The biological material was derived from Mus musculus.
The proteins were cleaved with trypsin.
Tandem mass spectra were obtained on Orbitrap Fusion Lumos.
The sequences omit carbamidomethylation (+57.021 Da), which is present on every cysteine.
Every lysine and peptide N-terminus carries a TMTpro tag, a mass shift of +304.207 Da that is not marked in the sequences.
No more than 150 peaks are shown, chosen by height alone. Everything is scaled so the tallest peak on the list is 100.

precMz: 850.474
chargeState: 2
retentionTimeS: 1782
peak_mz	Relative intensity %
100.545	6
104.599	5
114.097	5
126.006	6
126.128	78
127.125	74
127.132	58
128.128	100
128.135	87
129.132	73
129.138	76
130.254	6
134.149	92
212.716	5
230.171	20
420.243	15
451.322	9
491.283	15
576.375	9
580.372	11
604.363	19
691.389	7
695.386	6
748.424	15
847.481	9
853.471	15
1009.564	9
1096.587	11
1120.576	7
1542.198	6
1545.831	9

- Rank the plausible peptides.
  {"DAISGVGTDEK": "99%"}

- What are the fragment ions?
    126.128 reporter ion
  127.125 reporter ion
  127.132 reporter ion
  128.128 reporter ion
  128.135 reporter ion
  129.132 reporter ion
  129.138 reporter ion
  134.149 reporter ion
  420.243 b1+
  451.322 y1+
  491.283 b2+
  576.375 a3+
  580.372 y2+
  604.363 b3+
  691.389 b4+
  695.386 y3+
  748.424 b5+
  847.481 b6+
  853.471 y5+
  1009.564 y7+
  1096.587 y8+
  1120.576 b9+

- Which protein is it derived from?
  Annexin A6 (Anxa6, P14824), residues 103 to 113; it is shared, with other genes numbering 1.